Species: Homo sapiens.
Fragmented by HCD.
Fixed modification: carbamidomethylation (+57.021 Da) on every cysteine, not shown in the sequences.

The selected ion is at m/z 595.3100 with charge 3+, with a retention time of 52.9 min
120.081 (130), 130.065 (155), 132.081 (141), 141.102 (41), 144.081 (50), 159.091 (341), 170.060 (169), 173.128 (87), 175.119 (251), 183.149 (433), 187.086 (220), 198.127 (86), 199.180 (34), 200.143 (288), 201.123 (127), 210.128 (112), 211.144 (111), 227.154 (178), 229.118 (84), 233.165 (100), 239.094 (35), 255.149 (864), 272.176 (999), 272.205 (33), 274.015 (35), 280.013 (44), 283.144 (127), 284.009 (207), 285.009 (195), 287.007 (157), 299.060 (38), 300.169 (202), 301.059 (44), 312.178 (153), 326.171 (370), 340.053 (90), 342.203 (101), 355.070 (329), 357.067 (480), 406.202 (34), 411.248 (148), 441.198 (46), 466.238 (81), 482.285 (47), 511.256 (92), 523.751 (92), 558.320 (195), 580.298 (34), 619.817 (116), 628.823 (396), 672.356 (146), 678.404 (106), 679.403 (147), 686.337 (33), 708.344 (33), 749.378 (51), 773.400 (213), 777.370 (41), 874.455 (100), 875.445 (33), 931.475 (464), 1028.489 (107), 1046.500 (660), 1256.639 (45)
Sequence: WIIDPIDGTTNFVHR 99%
Elemental formula: C82H122N22O23
Monoisotopic mass: 1782.9053 Da
Error: +1.6 ppm
Matched intensity: 56%
Bond coverage: 13 of 14
Protein: Inositol monophosphatase 1 (IMPA1, P29218)
Species: Homo sapiens
Neutral mass: 1782.908 Da
Residues whose order the peaks leave open: W1-I2
Explained peaks:
120.081 130 immonium F
130.065 155 none
132.081 141 none
141.102 41 none
144.081 50 none
159.091 341 immonium W
170.060 169 none
173.128 87 none
175.119 251 y1
183.149 433 internal PI-CO
187.086 220 none
198.127 86 none
199.180 34 none
200.143 288 none
201.123 127 internal ID-CO
210.128 112 none
211.144 111 internal PI
227.154 178 none
229.118 84 internal ID
233.165 100 none
239.094 35 none
255.149 864 none
272.176 999 a2
272.205 33 none
274.015 35 none
280.013 44 none
283.144 127 none
284.009 207 none
285.009 195 none
287.007 157 none
299.060 38 none
300.169 202 b2
301.059 44 none
312.178 153 y2
326.171 370 internal IDP
340.053 90 none
342.203 101 internal IID
355.070 329 none
357.067 480 none
406.202 34 none
411.248 148 y3
441.198 46 internal DPID
466.238 81 y8 2+
482.285 47 none
511.256 92 none
523.751 92 y9 2+
558.320 195 y4
580.298 34 y10 2+
619.817 116 y11-H2O 2+
628.823 396 y11 2+
672.356 146 y5
678.404 106 none
679.403 147 none
686.337 33 y12 2+
708.344 33 none
749.378 51 none
773.400 213 y6
777.370 41 none
874.455 100 y7
875.445 33 none
931.475 464 y8
1028.489 107 y9-H2O
1046.500 660 y9
1256.639 45 y11